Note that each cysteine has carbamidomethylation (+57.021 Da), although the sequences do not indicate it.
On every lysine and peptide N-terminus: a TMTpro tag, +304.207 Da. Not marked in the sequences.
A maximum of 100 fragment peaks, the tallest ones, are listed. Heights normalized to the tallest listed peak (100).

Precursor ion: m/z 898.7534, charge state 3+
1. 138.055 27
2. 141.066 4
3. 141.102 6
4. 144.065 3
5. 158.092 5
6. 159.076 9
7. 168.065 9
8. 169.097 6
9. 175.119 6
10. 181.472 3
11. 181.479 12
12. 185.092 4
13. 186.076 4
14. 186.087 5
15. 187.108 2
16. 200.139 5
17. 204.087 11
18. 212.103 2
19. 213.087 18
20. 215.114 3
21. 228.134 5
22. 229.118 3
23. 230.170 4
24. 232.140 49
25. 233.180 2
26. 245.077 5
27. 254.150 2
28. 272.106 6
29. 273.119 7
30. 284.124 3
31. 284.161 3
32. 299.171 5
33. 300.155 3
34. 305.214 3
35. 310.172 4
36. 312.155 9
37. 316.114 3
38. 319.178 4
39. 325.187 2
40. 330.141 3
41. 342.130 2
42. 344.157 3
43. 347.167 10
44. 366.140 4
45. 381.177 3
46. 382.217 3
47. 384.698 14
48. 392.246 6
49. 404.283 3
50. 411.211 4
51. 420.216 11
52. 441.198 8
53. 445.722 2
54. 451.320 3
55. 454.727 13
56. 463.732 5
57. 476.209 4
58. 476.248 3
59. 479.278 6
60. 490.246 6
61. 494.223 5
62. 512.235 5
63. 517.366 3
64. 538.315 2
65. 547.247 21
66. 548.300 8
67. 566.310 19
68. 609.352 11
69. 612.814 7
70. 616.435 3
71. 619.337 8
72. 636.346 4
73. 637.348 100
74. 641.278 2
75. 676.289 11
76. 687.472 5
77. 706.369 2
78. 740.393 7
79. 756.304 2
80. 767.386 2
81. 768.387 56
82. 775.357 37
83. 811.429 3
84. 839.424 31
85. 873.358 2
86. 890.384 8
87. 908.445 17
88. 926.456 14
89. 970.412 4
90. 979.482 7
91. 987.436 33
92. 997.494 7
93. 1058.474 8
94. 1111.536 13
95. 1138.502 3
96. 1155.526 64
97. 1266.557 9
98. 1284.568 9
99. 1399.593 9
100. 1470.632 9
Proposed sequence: SSSAMASANLADEPAPDVEAEDGR
Confidence: 99%
Modifications: only the fixed ones | Calculated monoisotopic mass: 2693.2411 Da | Bond coverage: 23 of 23 | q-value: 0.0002 | Protein: Caskin-1 (Caskin1, Q6P9K8) | Protein positions: 955-978 | Measured neutral mass: 2693.238 Da
Assigned peaks: 141.066: internal SA-H2O, 141.102: internal PA-CO, 158.092: y1-NH3, 159.076: internal SA, 169.097: internal PA, 175.119: y1, 185.092: internal PD-CO, 186.087: internal AN, 200.139: internal NL-CO, 213.087: internal PD, 215.114: y2-NH3, 228.134: internal NL, 229.118: internal VE, 232.140: y2, 245.077: internal DE, 273.119: internal SAN, 284.124: internal APD, 299.171: internal ANL, 300.155: internal LAD, 305.214: tag ion, 312.155: internal PDV, 316.114: internal ADE, 330.141: y3-NH3, 342.130: internal DEP, 344.157: internal ASAN, 347.167: y3, 381.177: internal PAPD, 392.246: b1, 441.198: internal PDVE, 476.209: y4, 479.278: b2, 494.223: y9(2+), 512.235: internal PDVEA, 538.315: a3, 547.247: y5, 548.300: b3-H2O, 566.310: b3, 609.352: a4, 619.337: b4-H2O, 637.348: b4, 641.278: internal PDVEAE, 676.289: y6, 740.393: a5, 768.387: b5, 775.357: y7, 811.429: a6, 839.424: b6, 873.358: y8-NH3, 890.384: y8, 908.445: b7-H2O, 926.456: b7, 970.412: y9-NH3, 979.482: b8-H2O, 987.436: y9, 997.494: b8, 1058.474: y10, 1111.536: b9, 1138.502: y11-NH3, 1155.526: y11, 1266.557: y12-H2O, 1284.568: y12, 1399.593: y13, 1470.632: y14

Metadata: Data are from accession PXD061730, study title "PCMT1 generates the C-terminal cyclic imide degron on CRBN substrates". The study covers Homo sapiens and Mus musculus. Sample conditions: run type: fraction series; material: hippocampus; tmt channels: wild type and Crbn knockout mice (4 each); fraction: 4. Proteins were proteolysed with trypsin. How were the spectra acquired? On Orbitrap Eclipse, using HCD.